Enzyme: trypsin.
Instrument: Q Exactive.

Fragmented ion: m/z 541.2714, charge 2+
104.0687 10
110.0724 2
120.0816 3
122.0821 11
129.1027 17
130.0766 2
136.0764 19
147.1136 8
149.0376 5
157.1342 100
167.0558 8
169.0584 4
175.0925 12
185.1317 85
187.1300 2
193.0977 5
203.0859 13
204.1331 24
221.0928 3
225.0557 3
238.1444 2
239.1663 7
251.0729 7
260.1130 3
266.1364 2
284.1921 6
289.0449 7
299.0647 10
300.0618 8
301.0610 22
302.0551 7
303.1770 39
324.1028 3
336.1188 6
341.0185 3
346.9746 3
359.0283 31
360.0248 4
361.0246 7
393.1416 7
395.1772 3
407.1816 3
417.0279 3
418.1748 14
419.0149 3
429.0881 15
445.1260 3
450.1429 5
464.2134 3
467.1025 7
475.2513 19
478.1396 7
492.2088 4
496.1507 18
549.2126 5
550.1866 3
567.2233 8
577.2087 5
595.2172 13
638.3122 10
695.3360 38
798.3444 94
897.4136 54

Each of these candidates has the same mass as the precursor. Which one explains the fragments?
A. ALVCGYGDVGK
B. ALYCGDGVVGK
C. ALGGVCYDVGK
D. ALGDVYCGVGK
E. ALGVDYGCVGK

Select A (ALVCGYGDVGK). In terms of matched b and y ions, the counts are 9 for A, 4 for B, 4 for C, 4 for D and 4 for E.

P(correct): 0.99
Peak annotations:
y1: 147.1136
y2: 204.1331
y5: 475.2513
y6: 638.3122
y7: 695.3360
y8: 798.3444
y9: 897.4136
b2: 185.1317
b3: 284.1921
y1-H2O: 129.1027
a2: 157.1342
internal GY-CO: 193.0977
internal VC: 203.0859
internal GY: 221.0928
internal CGY: 324.1028
internal YGD: 336.1188
internal GYGD: 393.1416
immonium Y: 136.0764